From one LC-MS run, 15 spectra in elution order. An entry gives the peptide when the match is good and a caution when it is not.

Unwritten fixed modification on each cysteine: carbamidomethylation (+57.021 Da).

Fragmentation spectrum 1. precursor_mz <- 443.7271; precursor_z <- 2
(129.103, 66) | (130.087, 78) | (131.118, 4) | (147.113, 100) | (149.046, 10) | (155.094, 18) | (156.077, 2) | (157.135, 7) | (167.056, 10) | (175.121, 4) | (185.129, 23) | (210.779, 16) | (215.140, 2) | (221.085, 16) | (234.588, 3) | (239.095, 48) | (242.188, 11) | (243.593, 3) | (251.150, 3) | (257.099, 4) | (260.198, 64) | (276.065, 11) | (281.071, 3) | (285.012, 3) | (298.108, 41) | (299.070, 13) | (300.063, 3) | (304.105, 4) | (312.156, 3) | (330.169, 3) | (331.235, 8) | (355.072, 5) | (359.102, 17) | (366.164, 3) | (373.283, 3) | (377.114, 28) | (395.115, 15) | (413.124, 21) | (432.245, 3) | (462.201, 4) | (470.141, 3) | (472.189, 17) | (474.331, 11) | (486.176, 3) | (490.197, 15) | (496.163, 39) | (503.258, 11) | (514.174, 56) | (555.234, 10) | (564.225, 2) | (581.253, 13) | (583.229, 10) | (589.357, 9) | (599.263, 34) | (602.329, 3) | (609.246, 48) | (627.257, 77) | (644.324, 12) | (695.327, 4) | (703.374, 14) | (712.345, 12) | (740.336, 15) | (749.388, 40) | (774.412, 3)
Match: HCDTLLK
Estimated probability: 0.99
Marked peaks: 129.10 [y1-H2O], 130.09 [y1-NH3], 147.11 [y1], 215.14 [internal-TL], 242.19 [y2-H2O], 260.20 [y2], 276.07 [internal-CD], 312.16 [internal-DTL-H2O], 330.17 [internal-DTL], 359.10 [internal-CDT-H2O], 373.28 [y3], 377.11 [internal-CDT], 395.12 [b3-H2O], 413.12 [b3], 474.33 [y4], 486.18 [a4], 490.20 [internal-CDTL], 496.16 [b4-H2O], 514.17 [b4], 589.36 [y5], 599.26 [a5], 609.25 [b5-H2O], 627.26 [b5], 712.35 [a6], 740.34 [b6], 749.39 [y6]

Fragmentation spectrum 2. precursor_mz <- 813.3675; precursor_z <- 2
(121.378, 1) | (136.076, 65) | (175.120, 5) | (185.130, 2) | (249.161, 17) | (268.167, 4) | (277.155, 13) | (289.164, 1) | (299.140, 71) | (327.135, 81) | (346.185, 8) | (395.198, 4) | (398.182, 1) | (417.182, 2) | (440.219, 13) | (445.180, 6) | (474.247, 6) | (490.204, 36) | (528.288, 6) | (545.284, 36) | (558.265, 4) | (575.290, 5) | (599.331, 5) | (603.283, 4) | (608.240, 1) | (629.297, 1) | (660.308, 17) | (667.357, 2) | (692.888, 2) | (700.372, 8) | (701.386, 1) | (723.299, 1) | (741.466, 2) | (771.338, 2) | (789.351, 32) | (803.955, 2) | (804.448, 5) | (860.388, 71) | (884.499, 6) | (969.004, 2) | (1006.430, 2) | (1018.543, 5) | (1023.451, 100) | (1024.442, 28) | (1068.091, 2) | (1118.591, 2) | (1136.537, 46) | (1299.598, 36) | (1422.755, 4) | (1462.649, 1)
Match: YYYLYAEDAQGGGR
Estimated probability: 0.99
Marked peaks: 136.08 [Y immonium], 175.12 [y1], 249.16 [internal-YL-CO], 277.16 [internal-YL], 289.16 [y3], 299.14 [a2], 327.14 [b2], 346.19 [y4], 440.22 [internal-YYL], 474.25 [y5], 490.20 [b3], 545.28 [y6], 575.29 [a4], 603.28 [b4], 660.31 [y7], 771.34 [y8-H2O], 789.35 [y8], 860.39 [y9], 1006.43 [y10-NH3], 1023.45 [y10], 1136.54 [y11], 1299.60 [y12]

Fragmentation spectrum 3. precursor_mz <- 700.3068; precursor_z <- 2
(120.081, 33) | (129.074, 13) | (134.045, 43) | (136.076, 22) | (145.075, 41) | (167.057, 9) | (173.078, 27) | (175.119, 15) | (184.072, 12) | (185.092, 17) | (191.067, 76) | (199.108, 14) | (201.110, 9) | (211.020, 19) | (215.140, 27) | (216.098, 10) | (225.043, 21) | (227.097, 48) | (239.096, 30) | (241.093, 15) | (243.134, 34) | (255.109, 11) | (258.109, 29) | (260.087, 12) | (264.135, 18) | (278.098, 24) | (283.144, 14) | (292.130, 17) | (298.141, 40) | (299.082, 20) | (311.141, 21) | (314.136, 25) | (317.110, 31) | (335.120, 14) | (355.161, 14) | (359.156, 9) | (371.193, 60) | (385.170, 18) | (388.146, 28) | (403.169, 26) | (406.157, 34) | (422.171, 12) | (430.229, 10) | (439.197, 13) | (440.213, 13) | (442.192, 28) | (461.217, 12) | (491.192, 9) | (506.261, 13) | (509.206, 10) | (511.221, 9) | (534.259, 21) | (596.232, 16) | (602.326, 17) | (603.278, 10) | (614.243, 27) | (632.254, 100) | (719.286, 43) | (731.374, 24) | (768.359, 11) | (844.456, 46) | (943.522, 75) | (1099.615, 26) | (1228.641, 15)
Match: LEQYFSPEAGSGD
Estimated probability: 0.99
Marked peaks: 120.08 [F immonium], 134.05 [y1], 136.08 [Y immonium], 185.09 [internal-SP], 191.07 [y2], 215.14 [a2], 216.10 [internal-AGS], 243.13 [b2], 258.11 [internal-EQ], 260.09 [y3-H2O], 264.14 [internal-QY-CO], 278.10 [y3], 283.14 [internal-YF-CO], 292.13 [internal-QY], 298.14 [internal-PEA], 311.14 [internal-YF], 314.14 [internal-SPE], 317.11 [y4-H2O], 335.12 [y4], 355.16 [internal-PEAG], 371.19 [b3], 385.17 [internal-SPEA], 388.15 [y5-H2O], 406.16 [y5], 439.20 [internal-QYF], 442.19 [internal-PEAGS], 506.26 [a4], 534.26 [b4], 614.24 [y7-H2O], 632.25 [y7], 719.29 [y8], 768.36 [b6]
Probably mixed in: TAEGVVIEAQLDR, 2+, precursor 700.87. Ions: 175.12 [y1], 359.16 [b4], 602.33 [y5], 731.37 [y6], 844.46 [y7], 943.52 [y8], 1099.62 [y10]

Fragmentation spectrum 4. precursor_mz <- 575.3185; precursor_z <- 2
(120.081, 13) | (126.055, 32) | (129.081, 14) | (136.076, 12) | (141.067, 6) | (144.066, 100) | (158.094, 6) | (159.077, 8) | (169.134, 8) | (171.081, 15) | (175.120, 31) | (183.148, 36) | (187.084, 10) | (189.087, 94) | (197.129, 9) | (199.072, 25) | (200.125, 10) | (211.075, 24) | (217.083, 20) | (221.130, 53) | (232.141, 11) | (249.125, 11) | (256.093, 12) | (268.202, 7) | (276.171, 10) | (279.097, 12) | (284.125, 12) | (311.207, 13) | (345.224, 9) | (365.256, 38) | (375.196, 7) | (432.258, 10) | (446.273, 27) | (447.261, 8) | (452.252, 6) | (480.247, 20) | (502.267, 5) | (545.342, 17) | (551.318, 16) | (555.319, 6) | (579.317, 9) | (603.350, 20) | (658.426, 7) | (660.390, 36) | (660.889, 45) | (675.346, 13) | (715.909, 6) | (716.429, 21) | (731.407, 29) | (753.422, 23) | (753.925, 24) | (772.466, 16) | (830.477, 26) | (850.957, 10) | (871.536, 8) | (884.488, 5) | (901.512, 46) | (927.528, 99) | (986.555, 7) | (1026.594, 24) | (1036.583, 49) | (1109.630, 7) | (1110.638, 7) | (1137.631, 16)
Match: TFGQLTVLDR
Estimated probability: 0.85
Lower-ranked matches: another sequence or form - 0.15
Marked peaks: 120.08 [F immonium], 158.09 [y1-NH3], 175.12 [y1], 221.13 [a2], 249.13 [b2], 603.35 [y5], 716.43 [y6], 884.49 [y8-NH3], 901.51 [y8]
Probably mixed in: YDVNLLAVSR, 2+, precursor 575.32. Ions: 279.10 [b2], 432.26 [y4], 545.34 [y5], 658.43 [y6], 772.47 [y7], 871.54 [y8]

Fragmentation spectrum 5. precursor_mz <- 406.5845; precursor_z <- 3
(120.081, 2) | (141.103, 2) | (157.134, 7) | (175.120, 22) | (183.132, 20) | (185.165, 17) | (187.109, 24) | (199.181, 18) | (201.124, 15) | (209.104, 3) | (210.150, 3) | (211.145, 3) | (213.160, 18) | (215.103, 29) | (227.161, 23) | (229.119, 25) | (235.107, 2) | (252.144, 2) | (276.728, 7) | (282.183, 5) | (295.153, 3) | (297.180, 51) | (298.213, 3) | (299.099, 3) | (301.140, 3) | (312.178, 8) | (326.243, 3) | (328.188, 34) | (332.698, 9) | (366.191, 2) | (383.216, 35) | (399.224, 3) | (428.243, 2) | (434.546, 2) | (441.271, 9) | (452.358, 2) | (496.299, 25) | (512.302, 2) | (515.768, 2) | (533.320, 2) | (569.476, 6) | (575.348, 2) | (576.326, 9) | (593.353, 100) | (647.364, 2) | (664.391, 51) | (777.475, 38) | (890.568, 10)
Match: IDVLLAPLAHR
Estimated probability: 0.99
Marked peaks: 175.12 [y1], 185.17 [internal-VL-CO], 187.11 [internal-DV-CO], 201.12 [a2], 209.10 [internal-AH], 211.15 [internal-PL], 213.16 [internal-VL], 215.10 [internal-DV], 229.12 [b2], 282.18 [internal-LAP], 295.15 [y2-NH3], 297.18 [y5++], 298.21 [internal-LLA], 312.18 [y2], 326.24 [internal-VLL], 328.19 [b3], 332.70 [y6++], 366.19 [y3-NH3], 383.22 [y3], 441.27 [b4], 496.30 [y4], 576.33 [y5-NH3], 593.35 [y5], 647.36 [y6-NH3], 664.39 [y6], 777.48 [y7]

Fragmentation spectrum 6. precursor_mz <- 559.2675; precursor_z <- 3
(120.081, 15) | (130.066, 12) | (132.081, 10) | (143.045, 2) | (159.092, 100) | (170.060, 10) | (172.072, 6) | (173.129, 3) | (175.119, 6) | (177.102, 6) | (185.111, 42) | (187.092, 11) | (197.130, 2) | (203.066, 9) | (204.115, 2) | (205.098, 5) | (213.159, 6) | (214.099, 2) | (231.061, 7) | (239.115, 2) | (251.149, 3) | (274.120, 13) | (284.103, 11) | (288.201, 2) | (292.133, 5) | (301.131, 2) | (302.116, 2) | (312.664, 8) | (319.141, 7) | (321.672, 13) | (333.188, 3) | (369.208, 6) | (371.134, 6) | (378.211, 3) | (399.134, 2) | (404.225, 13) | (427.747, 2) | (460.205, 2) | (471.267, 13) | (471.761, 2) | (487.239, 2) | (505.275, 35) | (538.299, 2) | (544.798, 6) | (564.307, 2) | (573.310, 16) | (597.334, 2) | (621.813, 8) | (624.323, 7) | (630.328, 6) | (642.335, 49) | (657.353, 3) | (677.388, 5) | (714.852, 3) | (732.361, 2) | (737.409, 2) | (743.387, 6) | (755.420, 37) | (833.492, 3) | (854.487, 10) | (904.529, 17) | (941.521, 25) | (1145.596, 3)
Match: DDWNGFSVLHTAASR
Estimated probability: 0.99
Marked peaks: 120.08 [F immonium], 159.09 [W immonium], 172.07 [internal-NG], 175.12 [y1], 177.10 [internal-GF-CO], 203.07 [a2], 205.10 [internal-GF], 213.16 [internal-VL], 231.06 [b2], 239.12 [internal-HT], 251.15 [internal-LH], 274.12 [internal-DW-CO], 301.13 [internal-WN], 302.12 [internal-DW], 312.66 [y6-H2O++], 319.14 [internal-NGF], 321.67 [y6++], 333.19 [y3], 369.21 [y7-H2O++], 378.21 [y7++], 399.13 [b3-H2O], 404.23 [y4], 427.75 [y8++], 471.27 [y9++], 505.28 [y5], 544.80 [y10++], 564.31 [y11-H2O++], 573.31 [y11++], 621.81 [y12-NH3++], 624.32 [y6-H2O], 630.33 [y12++], 642.34 [y6], 714.85 [y13-NH3++], 737.41 [y7-H2O], 755.42 [y7], 854.49 [y8], 941.52 [y9], 1145.60 [y11]

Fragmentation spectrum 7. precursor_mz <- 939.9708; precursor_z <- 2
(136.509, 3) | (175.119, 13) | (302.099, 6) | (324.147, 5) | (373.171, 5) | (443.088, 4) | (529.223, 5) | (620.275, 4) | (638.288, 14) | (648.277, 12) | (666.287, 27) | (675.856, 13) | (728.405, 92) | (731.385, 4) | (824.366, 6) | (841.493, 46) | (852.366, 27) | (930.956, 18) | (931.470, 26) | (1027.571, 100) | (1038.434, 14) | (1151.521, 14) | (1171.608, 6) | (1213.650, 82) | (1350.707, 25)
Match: EGDVQHWWLPATGAGVR
Estimated probability: 0.90
Marked peaks: 175.12 [y1], 302.10 [b3], 324.15 [internal-HW], 529.22 [b5], 638.29 [a6], 648.28 [b6-H2O], 666.29 [b6], 675.86 [y12++], 728.41 [y8], 824.37 [a7], 841.49 [y9], 852.37 [b7], 930.96 [parent-H2O++], 1027.57 [y10], 1038.43 [b8], 1151.52 [b9], 1213.65 [y11], 1350.71 [y12]

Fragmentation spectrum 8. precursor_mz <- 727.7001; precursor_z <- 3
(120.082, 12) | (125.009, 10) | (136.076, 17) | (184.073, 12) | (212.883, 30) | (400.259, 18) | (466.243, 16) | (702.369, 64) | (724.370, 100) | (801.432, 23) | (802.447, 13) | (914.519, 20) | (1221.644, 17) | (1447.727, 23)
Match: GGSASFNLPEGSYLVHVAYGR
Estimated probability: 0.90
Marked peaks: 120.08 [F immonium], 136.08 [Y immonium], 184.07 [b3-H2O], 466.24 [y4], 702.37 [y6], 724.37 [y13++], 801.43 [y7], 914.52 [y8], 1221.64 [y11], 1447.73 [y13]

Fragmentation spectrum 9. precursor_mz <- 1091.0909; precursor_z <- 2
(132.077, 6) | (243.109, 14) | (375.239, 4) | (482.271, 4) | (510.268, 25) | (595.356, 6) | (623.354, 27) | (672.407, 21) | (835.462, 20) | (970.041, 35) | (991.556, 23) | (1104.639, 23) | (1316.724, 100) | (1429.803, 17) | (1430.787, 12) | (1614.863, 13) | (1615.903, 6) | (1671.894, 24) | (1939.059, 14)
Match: NQPGLGGGALPDIGVYPTVVTR
Estimated probability: 0.90
Marked peaks: 243.11 [b2], 375.24 [y3], 482.27 [a5], 510.27 [b5], 672.41 [y6], 835.46 [y7], 970.04 [y20++], 991.56 [y9], 1104.64 [y10], 1316.72 [y12], 1429.80 [y13], 1614.86 [y16], 1671.89 [y17], 1939.06 [y20]

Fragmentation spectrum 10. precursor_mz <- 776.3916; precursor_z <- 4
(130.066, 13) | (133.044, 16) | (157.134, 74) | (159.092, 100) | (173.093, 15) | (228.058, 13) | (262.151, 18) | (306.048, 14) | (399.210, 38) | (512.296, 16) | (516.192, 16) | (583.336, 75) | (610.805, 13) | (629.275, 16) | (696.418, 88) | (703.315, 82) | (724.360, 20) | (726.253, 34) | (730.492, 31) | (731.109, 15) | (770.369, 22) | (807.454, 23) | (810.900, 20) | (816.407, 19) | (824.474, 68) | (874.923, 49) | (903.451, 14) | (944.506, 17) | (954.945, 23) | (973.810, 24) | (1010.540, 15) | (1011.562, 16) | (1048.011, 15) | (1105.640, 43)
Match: AIPNHNVFRPADAVETAECWQLALHSR
Estimated probability: 0.90
Marked peaks: 133.04 [C(cam) immonium], 157.13 [a2], 159.09 [W immonium], 173.09 [internal-TA], 262.15 [y2], 399.21 [y3], 512.30 [y4], 583.34 [y5], 696.42 [y6], 807.45 [y7-NH3], 816.41 [b15++], 824.47 [y7], 1010.54 [y8]

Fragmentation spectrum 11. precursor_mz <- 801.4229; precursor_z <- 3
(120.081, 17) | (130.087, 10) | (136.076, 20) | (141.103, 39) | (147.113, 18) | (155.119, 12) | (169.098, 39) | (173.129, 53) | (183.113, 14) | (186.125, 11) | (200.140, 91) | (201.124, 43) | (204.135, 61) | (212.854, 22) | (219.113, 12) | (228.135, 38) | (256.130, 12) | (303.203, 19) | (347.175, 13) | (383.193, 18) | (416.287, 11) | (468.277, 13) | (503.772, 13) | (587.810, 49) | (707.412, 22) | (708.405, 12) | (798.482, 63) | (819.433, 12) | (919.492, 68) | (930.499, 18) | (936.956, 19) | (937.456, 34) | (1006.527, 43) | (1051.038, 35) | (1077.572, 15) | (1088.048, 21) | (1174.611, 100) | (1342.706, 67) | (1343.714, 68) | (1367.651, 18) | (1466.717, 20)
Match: TVVETAFAQLPAPASPDFGVSAVK
Estimated probability: 0.90
Marked peaks: 120.08 [F immonium], 130.09 [y1-NH3], 141.10 [internal-PA-CO], 147.11 [y1], 169.10 [internal-PA], 173.13 [a2], 183.11 [b2-H2O], 201.12 [b2], 219.11 [internal-AF], 256.13 [internal-PAS], 347.18 [internal-FAQ], 503.77 [y10++], 587.81 [y12++], 707.41 [y7], 819.43 [b8], 919.49 [y9], 1006.53 [y10], 1077.57 [y11], 1174.61 [y12], 1342.71 [y14], 1343.71 [y14 iso1]

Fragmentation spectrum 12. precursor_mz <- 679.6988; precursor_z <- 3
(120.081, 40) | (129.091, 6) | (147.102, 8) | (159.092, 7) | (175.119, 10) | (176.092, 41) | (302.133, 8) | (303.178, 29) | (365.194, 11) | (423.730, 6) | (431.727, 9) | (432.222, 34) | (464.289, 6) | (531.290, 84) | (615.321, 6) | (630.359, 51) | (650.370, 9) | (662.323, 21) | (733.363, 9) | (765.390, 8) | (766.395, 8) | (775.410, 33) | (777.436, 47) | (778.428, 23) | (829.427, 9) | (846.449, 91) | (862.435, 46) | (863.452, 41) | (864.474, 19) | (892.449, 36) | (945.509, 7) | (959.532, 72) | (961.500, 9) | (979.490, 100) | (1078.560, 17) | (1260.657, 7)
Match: LNHPEAIALVSDFVVEGAR
Estimated probability: 0.99
Marked peaks: 120.08 [F immonium], 175.12 [y1], 302.13 [internal-VSD], 303.18 [y3], 365.19 [b3], 423.73 [b8++], 432.22 [y4], 531.29 [y5], 630.36 [y6], 662.32 [b6], 775.41 [b7], 777.44 [y7], 829.43 [b8-NH3], 846.45 [b8], 892.45 [y8], 959.53 [b9], 979.49 [y9], 1078.56 [y10], 1260.66 [b12]

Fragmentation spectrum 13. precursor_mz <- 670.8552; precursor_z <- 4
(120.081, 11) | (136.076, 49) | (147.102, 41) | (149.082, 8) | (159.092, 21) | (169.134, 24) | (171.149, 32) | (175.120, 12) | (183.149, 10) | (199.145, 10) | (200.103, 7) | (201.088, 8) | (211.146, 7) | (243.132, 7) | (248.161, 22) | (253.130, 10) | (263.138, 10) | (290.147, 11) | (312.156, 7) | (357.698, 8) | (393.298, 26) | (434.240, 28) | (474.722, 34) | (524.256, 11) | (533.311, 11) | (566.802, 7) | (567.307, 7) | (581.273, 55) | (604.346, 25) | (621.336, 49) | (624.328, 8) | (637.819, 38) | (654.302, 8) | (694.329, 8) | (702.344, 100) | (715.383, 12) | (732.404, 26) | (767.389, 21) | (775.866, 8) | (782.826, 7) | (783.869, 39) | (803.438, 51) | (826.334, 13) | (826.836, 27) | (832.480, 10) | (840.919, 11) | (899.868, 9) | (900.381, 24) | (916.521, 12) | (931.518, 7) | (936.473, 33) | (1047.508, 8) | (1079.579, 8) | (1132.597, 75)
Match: VVPPGTGICHQVNLEYLAQAVWTK
Estimated probability: 0.90
Marked peaks: 136.08 [Y immonium], 159.09 [W immonium], 171.15 [a2], 199.15 [b2], 248.16 [y2], 357.70 [y6-H2O++], 434.24 [y3], 533.31 [y4], 604.35 [y5], 715.38 [y6-NH3], 732.40 [y6], 803.44 [y7], 916.52 [y8], 1079.58 [y9]
Probably mixed in: AEDAPIGLIPVDSLYSPVR, 3+, precursor 671.36. Ions: 175.12 [y1], 201.09 [b2], 621.34 [y5], 767.39 [b8], 936.47 [y8], 1132.60 [y10]

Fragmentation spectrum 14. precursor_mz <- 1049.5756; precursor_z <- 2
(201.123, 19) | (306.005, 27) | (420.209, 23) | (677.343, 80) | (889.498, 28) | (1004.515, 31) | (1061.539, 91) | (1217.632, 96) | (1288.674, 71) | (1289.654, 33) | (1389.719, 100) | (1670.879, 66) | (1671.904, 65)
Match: VTINPALTAGVGDVIGSIESGK
Estimated probability: 0.90
Marked peaks: 201.12 [b2], 420.21 [y4], 677.34 [y7], 889.50 [y9], 1004.52 [y10], 1061.54 [y11], 1217.63 [y13], 1288.67 [y14], 1389.72 [y15], 1670.88 [y18]

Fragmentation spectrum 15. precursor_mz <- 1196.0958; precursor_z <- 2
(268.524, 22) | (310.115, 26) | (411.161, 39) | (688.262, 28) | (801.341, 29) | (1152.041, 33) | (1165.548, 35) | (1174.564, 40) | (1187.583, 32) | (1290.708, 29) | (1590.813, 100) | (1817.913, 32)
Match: DGHTYNINADTFAGAIAGALAATR
Estimated probability: 0.60
Lower-ranked matches: another sequence or form - 0.40
Marked peaks: 310.12 [b3], 411.16 [b4], 688.26 [b6], 801.34 [b7], 1187.58 [parent-NH3++], 1290.71 [y14], 1590.81 [y17], 1817.91 [y19]

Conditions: Organism(s): Brucella abortus. Brucella abortus was exposed for 3 h to seven single stresses (serum, nutrient starvation, acid/heat/salt/osmotic, peroxide/nitric oxide, oxygen deficiency, iron limitation, polymyxin B) and a combined multi-stress, then compared with a control grown in tryptic soy broth. Label-free proteomics quantified the proteome changes, with two biological and two technical replicates per condition. The sample: strain: 104-M; material: cells. Proteins were subjected to digestion with trypsin. MS instrument: Q Exactive.